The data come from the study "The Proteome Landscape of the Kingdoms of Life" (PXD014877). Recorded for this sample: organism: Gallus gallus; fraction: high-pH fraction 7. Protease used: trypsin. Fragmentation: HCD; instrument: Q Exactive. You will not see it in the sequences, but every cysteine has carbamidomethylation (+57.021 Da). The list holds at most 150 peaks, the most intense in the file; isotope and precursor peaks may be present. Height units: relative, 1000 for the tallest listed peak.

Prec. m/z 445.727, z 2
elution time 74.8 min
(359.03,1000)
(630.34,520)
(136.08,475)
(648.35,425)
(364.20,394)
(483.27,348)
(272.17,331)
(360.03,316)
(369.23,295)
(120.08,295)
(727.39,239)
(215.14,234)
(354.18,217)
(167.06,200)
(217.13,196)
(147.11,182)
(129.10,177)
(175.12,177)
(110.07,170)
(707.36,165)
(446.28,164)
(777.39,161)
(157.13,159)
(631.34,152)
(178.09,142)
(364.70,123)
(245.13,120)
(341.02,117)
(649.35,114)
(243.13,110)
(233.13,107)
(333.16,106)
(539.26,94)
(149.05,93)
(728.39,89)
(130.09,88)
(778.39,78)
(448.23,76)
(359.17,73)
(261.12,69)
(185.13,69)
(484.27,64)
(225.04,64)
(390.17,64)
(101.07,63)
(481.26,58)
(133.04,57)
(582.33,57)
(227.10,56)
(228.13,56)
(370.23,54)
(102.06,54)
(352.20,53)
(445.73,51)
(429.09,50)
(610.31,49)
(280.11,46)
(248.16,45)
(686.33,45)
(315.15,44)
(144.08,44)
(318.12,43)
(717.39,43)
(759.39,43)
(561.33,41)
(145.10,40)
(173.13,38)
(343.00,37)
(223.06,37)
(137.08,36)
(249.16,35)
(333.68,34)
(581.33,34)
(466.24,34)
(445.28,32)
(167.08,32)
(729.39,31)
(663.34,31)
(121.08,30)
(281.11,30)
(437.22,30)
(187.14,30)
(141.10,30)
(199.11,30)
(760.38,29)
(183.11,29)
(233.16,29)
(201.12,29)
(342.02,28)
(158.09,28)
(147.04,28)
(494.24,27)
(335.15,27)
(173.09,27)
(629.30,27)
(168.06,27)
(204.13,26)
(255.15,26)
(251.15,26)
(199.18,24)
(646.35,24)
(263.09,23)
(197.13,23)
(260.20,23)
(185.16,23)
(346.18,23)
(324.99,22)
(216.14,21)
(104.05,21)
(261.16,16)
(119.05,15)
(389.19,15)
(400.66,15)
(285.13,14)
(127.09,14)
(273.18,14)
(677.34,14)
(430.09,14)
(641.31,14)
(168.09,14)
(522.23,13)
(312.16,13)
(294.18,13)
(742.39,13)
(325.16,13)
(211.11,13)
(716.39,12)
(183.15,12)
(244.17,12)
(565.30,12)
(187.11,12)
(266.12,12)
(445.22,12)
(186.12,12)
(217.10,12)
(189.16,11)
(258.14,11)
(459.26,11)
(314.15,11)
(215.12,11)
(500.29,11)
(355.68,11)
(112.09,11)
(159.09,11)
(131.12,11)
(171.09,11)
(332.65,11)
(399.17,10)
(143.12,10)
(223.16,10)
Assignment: YPFNPPR
Confidence: 0.90
Calculated monoisotopic mass: 889.4446 Da
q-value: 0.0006
Protein: Asparagine synthetase [glutamine-hydrolyzing] (ASNS, Q5ZJU3)
Organism: Gallus gallus
Measured neutral mass: 889.439 Da
Residues the ladder does not order: none
Identified fragments: 630.34 (y5); 136.08 (imm(Y)); 364.20 (y6++); 483.27 (y4); 272.17 (y2); 369.23 (y3); 120.08 (imm(F)); 727.39 (y6); 175.12 (y1); 631.34 (y5 isotope); 364.70 (y6++ isotope); 233.13 (a2); 728.39 (y6 isotope); 359.17 (internal PFN); 261.12 (b2); 484.27 (y4 isotope); 370.23 (y3 isotope); 352.20 (y3-NH3); 445.73 (precursor++); 137.08 (imm(Y) isotope); 466.24 (y4-NH3); 729.39 (y6 2nd isotope); 121.08 (imm(F) isotope); 437.22 (precursor-NH3++); 158.09 (y1-NH3); 494.24 (a4); 255.15 (y2-NH3); 273.18 (y2 isotope); 522.23 (b4); 355.68 (y6-NH3++); 112.09 (imm(R-NH3))